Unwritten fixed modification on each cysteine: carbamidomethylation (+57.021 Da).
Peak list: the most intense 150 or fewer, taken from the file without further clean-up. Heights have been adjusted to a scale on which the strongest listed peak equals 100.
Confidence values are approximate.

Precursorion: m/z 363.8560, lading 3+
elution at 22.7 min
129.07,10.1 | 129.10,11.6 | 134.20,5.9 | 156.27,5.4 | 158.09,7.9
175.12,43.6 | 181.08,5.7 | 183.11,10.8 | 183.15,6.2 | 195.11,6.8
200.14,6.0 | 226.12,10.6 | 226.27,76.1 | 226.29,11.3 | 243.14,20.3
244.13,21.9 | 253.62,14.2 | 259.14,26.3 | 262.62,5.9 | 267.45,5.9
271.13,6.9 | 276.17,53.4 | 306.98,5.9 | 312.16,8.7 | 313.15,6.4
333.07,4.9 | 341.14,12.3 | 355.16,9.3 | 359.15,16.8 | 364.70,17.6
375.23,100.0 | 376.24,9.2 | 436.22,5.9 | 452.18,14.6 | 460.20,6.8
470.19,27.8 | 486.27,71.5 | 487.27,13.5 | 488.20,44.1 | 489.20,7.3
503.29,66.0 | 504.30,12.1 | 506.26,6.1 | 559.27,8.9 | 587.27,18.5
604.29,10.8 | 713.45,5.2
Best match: KDDEVQVTR
Reliability: confident
Mods: none
Elemental formula: C44H76N14O18
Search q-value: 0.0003
Order not fixed by the main ion series: K1-D2
Fragment annotation: {"158.09": "y1-NH3", "175.12": "y1", "226.12": "b2-H2O", "243.14": "y4-H2O++", "244.13": "b2", "259.14": "y2-NH3", "276.17": "y2", "341.14": "b3-H2O", "359.15": "b3", "375.23": "y3", "376.24": "y3 13C", "460.20": "a4", "470.19": "b4-H2O", "486.27": "y4-NH3", "487.27": "y4-NH3 13C", "488.20": "b4", "489.20": "b4 13C", "503.29": "y4", "504.30": "y4 13C", "559.27": "a5", "587.27": "b5"}

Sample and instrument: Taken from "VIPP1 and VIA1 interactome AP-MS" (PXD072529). The study covers Synechocystis sp. PCC 6803 and Chlamydomonas reinhardtii. Sample details: extract: co-immunoprecipitation eluate, in-gel trypsin digest. The peptides come from proteins digested with trypsin. Frag. method: HCD.